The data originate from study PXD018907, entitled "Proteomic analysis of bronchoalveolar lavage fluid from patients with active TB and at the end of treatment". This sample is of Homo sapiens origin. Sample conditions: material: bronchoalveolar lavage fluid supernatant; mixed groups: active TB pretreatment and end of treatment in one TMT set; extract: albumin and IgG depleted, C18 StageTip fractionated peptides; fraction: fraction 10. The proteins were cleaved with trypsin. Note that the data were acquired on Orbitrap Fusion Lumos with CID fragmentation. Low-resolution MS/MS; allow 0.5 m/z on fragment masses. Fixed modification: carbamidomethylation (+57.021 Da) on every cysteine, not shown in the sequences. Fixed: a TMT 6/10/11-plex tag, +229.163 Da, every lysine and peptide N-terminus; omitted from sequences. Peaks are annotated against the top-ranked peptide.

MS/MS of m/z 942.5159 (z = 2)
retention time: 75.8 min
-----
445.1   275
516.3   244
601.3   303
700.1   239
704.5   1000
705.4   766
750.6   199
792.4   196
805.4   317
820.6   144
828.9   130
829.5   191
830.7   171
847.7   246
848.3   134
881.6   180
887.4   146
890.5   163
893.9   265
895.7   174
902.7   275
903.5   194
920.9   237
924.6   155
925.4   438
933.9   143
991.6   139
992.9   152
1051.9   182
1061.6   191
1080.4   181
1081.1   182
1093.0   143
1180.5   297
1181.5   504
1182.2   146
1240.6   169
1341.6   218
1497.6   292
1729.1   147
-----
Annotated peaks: y5+ 704.5 | y6+ 805.4 | y7+ 991.6 | b3+ 445.1 | b6+ 792.4 | b9+ 1180.5 | b8-H2O+ 1061.6 | a4+ 516.3
Possible sequences:
1. ASGVTFTWTPSSGK (medium)